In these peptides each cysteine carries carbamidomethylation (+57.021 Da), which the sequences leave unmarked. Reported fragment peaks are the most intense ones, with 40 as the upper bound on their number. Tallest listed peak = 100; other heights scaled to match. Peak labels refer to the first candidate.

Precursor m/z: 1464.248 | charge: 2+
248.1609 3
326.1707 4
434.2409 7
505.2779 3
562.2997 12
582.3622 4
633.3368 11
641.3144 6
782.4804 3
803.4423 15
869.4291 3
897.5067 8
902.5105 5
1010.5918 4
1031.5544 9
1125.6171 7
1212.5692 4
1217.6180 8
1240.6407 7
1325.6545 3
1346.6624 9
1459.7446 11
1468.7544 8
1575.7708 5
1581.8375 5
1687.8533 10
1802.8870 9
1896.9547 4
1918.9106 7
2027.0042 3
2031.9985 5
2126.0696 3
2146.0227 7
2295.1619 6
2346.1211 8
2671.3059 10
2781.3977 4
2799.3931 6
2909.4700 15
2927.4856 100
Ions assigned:
- y2, 248.1609
- y3, 434.2409
- y4, 505.2779
- y5, 562.2997
- y6, 633.3368
- y8, 803.4423
- y9, 902.5105
- y10, 1031.5544
- y12, 1217.6180
- y13, 1346.6624
- y14, 1459.7446
- y16, 1687.8533
- y17, 1802.8870
- y20, 2146.0227
- y22, 2346.1211
- y25, 2671.3059
- y26, 2799.3931
- b5, 582.3622
- b7, 782.4804
- b8, 897.5067
- b9, 1010.5918
- b10, 1125.6171
- b11, 1240.6407
- b13, 1468.7544
- b14, 1581.8375
- b17, 1896.9547
- b21, 2295.1619
- b26, 2781.3977
- precursor, 2927.4856
- int PVE, 326.1707
- int PVESLD, 641.3144
Putative IDs:
1) KKPVESLDLDDLDIEADEVGLAGAWTK (prob. 0.99)
Intensity explained: 87%
Bond coverage: 20 of 26
From protein: Electron transfer flavoprotein subunit beta (etfB, A0ABY3ZAW8)
Taxon: Streptomyces rimosus

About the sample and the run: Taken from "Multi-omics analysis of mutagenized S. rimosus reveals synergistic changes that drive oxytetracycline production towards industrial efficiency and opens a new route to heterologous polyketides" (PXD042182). Organism: Streptomyces rimosus subsp. rimosus. Multi-omics comparison of wild-type Streptomyces rimosus with a classical-mutagenesis oxytetracycline hyperproducer, and a derivative in which the oxytetracycline cluster was deleted, grown in mannitol minimal medium. Label-free proteomes were taken during the oxytetracycline production phase (24 h) in biological triplicates. The runs here are MaxQuant peak-list partitions that each contain spectra from all samples. Conditions of this sample: material: cells. The proteins were cleaved with trypsin. Instrument = Q Exactive HF. Peaks come from MaxQuant's processed lists, in which most multiply charged fragments are given as 1+.